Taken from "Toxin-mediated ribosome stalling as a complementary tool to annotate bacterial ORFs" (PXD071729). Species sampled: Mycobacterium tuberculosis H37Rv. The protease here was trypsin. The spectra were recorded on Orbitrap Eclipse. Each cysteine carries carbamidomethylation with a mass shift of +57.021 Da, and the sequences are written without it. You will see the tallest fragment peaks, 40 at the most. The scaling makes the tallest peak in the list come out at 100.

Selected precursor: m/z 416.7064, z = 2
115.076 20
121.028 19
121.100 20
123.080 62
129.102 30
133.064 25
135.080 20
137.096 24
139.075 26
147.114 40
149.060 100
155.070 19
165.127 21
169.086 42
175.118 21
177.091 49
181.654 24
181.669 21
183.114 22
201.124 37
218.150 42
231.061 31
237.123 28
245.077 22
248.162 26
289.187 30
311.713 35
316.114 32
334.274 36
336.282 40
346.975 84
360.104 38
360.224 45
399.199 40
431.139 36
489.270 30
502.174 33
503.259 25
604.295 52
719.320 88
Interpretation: LDDEAAAK
Confidence in the match: 0.99
Formula: C34H57N9O15; Mass error: +1.0 ppm; Intensity explained: 35%; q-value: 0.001; From protein: Polyketide synthase Pks13 (pks13, I6X8D2); Location: 1405-1412; Measured neutral mass: 831.398 Da; Stretches of unproven order: none
Identified fragments:
115.076 20 ?
121.028 19 ?
121.100 20 ?
123.080 62 ?
129.102 30 y1-H2O
133.064 25 ?
135.080 20 ?
137.096 24 ?
139.075 26 ?
147.114 40 y1
149.060 100 ?
155.070 19 ?
165.127 21 ?
169.086 42 ?
175.118 21 ?
177.091 49 ?
181.654 24 ?
181.669 21 ?
183.114 22 ?
201.124 37 a2
218.150 42 y2
231.061 31 ?
237.123 28 ?
245.077 22 ?
248.162 26 ?
289.187 30 y3
311.713 35 ?
316.114 32 int(DEA)
334.274 36 ?
336.282 40 ?
346.975 84 ?
360.104 38 int(DDE)
360.224 45 y4
399.199 40 ?
431.139 36 int(DDEA)
489.270 30 y5
502.174 33 ?
503.259 25 ?
604.295 52 y6
719.320 88 y7